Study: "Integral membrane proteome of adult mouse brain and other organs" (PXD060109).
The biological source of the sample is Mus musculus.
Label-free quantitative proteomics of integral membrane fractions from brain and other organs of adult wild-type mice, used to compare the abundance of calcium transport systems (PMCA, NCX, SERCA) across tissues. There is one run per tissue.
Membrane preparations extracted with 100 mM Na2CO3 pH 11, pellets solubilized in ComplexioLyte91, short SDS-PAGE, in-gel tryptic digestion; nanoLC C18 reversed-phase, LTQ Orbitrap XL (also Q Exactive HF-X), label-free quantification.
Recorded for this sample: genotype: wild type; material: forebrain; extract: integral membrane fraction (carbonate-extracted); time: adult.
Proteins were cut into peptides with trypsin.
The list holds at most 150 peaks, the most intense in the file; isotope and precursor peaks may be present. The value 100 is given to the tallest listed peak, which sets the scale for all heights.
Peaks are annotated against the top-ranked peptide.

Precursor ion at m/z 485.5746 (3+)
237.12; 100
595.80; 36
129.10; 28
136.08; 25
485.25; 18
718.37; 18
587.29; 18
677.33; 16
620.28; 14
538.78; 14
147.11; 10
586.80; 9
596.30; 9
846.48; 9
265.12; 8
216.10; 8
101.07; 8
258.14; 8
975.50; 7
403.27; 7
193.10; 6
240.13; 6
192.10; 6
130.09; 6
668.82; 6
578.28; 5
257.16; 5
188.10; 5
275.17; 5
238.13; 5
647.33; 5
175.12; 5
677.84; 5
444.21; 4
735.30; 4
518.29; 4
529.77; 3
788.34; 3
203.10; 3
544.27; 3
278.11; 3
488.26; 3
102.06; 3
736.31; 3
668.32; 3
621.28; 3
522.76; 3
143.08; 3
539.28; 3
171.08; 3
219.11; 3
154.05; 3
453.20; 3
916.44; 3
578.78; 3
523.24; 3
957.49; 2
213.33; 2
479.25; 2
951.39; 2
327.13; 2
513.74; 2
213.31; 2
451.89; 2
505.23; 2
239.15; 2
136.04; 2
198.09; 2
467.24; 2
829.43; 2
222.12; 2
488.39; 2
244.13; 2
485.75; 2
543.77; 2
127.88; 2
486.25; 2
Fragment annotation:
147.11,y1 +K
275.17,y2 +Q
403.27,y3 +K
518.29,y4 +D
647.33,y5 +E
718.37,y6 +A
846.48,y7 +K
975.50,y8 +E
488.26,y8(2+)
538.78,y9(2+) +T
595.80,y10(2+) +N
677.33,y11(2+) +Y
265.12,b2 +TY
129.10,y1-H2O
130.09,y1-NH3
257.16,y2-H2O
258.14,y2-NH3
829.43,y7-NH3
957.49,y8-H2O
479.25,y8-H2O(2+)
529.77,y9-H2O(2+)
586.80,y10-H2O(2+)
587.29,y10-NH3(2+)
668.32,y11-H2O(2+)
668.82,y11-NH3(2+)
237.12,a2
188.10,internal NT-CO
198.09,internal NT-H2O
216.10,internal NT
244.13,internal DK
278.11,internal YN
444.21,internal KAED
101.07,Q immonium
102.06,E immonium
136.08,Y immonium
238.13,a2 iso1
539.28,y9(2+) iso1
596.30,y10(2+) iso1
677.84,y11(2+) iso1
Shortlist:
#1 TYNTEKAEDKQK (almost certain)
Mods: none; Formula: C61H99N17O24; Calculated mass: 1453.7049 Da; Mass error: -2.0 ppm; Share of listed intensity explained: 75%; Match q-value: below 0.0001; Protein: Transmembrane 9 superfamily member 2 (Tm9sf2, P58021); Position in protein: 126-137; Taxon: Mus musculus; Precursor neutral mass: 1453.702 Da; Stretches of unproven order: none